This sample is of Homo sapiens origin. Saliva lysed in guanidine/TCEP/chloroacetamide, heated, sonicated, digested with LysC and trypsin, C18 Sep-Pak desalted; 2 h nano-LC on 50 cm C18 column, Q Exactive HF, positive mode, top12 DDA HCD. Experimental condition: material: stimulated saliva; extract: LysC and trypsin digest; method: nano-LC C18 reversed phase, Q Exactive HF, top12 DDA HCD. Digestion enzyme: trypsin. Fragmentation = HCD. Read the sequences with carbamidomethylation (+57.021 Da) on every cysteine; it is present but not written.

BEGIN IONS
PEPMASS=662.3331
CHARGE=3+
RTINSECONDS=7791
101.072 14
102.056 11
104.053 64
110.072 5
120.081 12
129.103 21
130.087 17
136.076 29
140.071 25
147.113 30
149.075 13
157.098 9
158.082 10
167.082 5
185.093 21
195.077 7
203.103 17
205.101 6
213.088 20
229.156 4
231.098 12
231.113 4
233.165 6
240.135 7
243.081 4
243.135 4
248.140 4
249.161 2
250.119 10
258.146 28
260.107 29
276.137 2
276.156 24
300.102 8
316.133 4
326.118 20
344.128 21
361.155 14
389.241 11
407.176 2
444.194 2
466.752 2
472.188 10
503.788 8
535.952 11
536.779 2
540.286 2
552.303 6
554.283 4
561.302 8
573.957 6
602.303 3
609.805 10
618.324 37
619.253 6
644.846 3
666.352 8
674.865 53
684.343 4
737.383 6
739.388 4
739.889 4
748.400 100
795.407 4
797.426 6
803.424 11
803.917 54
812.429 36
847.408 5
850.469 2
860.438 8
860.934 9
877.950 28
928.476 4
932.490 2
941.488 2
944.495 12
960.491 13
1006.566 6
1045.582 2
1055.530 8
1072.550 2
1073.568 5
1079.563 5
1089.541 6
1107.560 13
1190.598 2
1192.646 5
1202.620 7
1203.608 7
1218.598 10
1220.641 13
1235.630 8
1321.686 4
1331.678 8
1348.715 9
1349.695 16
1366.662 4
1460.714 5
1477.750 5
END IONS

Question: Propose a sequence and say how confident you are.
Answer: ETMQFLNDRLANYLEK, confident

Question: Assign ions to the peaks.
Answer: 101.072 [immonium Q], 102.056 [a1+], 104.053 [immonium M], 120.081 [immonium F], 129.103 [y1-H2O+], 130.087 [y1-NH3+], 136.076 [immonium Y], 147.113 [y1+], 203.103 [a2+], 213.088 [b2-H2O+], 231.098 [b2+], 243.135 [LE internal], 258.146 [y2-H2O+], 260.107 [MQ internal], 276.156 [y2+], 344.128 [b3-H2O+], 361.155 [TMQ internal], 389.241 [y3+], 407.176 [MQF internal], 472.188 [b4-H2O+], 503.788 [y8++], 552.303 [y4+], 561.302 [y9++], 609.805 [y10-NH3++], 618.324 [y10++], 619.253 [b5-H2O+], 666.352 [y5+], 674.865 [y11++], 737.383 [y6+], 739.388 [y12-H2O++], 739.889 [y12-NH3++], 748.400 [y12++], 803.424 [y13-H2O++], 803.917 [y13-NH3++], 812.429 [y13++], 850.469 [y7+], 877.950 [y14++], 928.476 [y15++], 1006.566 [y8+], 1235.630 [y10+], 1348.715 [y11+]

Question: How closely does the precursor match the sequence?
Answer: Error in ppm: +2.5 (calculated m/z 662.3314).